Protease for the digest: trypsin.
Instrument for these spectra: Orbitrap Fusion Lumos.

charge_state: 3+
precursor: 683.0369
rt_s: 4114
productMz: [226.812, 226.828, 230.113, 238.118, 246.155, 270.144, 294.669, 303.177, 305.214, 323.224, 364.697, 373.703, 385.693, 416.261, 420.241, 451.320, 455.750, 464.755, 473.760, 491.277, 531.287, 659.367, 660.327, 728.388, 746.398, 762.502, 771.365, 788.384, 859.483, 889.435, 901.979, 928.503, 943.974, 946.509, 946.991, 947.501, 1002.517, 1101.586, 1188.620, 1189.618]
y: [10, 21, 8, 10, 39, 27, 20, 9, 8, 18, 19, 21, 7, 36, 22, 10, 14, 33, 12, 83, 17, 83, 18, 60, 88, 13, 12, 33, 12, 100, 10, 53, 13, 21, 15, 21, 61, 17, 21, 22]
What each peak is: y2 = 303.177 | y3 = 416.261 | y4 = 531.287 | y5 = 660.327 | y6 = 788.384 | y7 = 889.435 | y8 = 1002.517 | y9 = 1101.586 | y10 = 1188.620 | b1 = 420.241 | b2 = 491.277 | b4 = 659.367 | b5 = 746.398 | b6 = 859.483 | b7 = 946.509 | y6-NH3 = 771.365 | y6-H2O++ = 385.693 | b5-H2O = 728.388 | b7-H2O = 928.503 | internal TQ = 230.113 | cleaved tag = 305.214 | y10 iso1 = 1189.618
What it could be:
* (+304.21)-DAPASISVITQEDLQR | 99%
Mods: a TMTpro tag on the N-terminus
Explained intensity: 71%
Cleavages seen: 13 of 15
Precursor neutral mass: 2046.089 Da